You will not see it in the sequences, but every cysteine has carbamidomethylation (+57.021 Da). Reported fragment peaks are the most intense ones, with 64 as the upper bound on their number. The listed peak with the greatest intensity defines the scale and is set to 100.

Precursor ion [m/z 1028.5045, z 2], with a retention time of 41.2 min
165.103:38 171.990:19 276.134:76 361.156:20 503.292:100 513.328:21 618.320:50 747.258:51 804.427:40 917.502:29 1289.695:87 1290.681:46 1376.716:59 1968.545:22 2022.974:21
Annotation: 276.134: b2, 503.292: y5, 618.320: y6, 804.427: y8, 917.502: y9, 1376.716: y13
Proposed sequence: FQMSWSPQFLSVN(+0.98)GLASR
Confidence: fairly high
Runners-up: none
Calculated mass: 2054.9884 Da
Precursor mass error: +2.9 ppm
Cleavages seen: 6 of 17
Protein: Alpha-galactosidase (BN1205_058220, B9QIJ3)
Position in protein: 328-345
Order not fixed by the main ion series: F1-Q2, M3-W5, S6-F9, S11-V12, G14-R18

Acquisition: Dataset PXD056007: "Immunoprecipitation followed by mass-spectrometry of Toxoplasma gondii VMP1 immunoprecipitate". The specimen is from Toxoplasma gondii RH. Sample conditions: strain: RH TIR1; material: tachyzoites grown in human foreskin fibroblasts; genotype: VMP1 auxin-inducible degron, HA-tagged; treatment: no auxin (IAA); time: 48 h post-infection; extract: anti-HA immunoprecipitate. Digest: trypsin. Run on Q Exactive HF, fragmented with HCD.